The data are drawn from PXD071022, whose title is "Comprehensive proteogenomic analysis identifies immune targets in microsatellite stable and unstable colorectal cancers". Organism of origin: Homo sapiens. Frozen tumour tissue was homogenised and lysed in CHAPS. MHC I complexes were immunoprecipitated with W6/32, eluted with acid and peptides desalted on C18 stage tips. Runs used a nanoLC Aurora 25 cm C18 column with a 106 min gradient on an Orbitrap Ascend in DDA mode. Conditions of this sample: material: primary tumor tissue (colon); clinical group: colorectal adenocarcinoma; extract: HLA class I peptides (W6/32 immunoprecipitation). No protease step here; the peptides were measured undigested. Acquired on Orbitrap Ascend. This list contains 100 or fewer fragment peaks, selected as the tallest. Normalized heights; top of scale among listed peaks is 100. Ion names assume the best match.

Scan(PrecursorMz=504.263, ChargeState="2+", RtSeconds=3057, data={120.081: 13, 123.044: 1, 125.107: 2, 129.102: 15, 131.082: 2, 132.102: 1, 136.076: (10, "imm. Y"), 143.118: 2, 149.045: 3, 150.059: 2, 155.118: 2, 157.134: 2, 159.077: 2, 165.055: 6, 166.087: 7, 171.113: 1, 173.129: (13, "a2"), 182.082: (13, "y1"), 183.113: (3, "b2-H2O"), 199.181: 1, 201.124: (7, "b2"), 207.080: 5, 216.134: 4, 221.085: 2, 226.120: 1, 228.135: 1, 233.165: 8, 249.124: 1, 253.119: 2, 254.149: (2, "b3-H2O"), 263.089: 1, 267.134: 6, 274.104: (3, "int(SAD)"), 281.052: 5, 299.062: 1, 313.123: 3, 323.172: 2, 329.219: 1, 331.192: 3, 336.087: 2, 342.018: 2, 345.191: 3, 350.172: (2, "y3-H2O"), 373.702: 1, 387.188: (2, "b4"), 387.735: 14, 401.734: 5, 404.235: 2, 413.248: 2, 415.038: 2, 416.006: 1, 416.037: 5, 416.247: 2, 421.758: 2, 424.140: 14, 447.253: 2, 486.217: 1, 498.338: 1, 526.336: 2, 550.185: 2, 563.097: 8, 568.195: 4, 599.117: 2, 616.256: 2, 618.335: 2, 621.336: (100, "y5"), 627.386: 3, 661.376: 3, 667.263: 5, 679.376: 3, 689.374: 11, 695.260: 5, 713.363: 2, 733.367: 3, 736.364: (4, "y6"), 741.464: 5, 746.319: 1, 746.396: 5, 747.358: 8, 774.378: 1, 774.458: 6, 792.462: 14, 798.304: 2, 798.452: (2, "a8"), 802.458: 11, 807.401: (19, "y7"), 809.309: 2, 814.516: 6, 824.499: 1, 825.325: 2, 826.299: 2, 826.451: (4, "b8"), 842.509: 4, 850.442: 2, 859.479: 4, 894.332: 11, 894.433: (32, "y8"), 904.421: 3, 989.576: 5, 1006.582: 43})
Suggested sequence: LSADPRSVY (confident, 99%)
Chemical formula: C44H70N12O15 | Calculated mass: 1006.5084 Da | Bond coverage: 5 of 8 | From protein: tRNA (adenine(37)-N6)-methyltransferase (TRMO, Q9BU70) | Position in protein: 379-387 | Organism: Homo sapiens | Measured neutral mass: 1006.511 Da | Order taken from the database: P5-V8
Probably mixed in: SKLKNGLTF, charge 2, m/z 504.30; its peaks: y1 166.087 | b2 216.134 | y2 267.134 | b3 329.219 | y6 679.376 | b7 741.464 | y7 792.462 | b8 842.509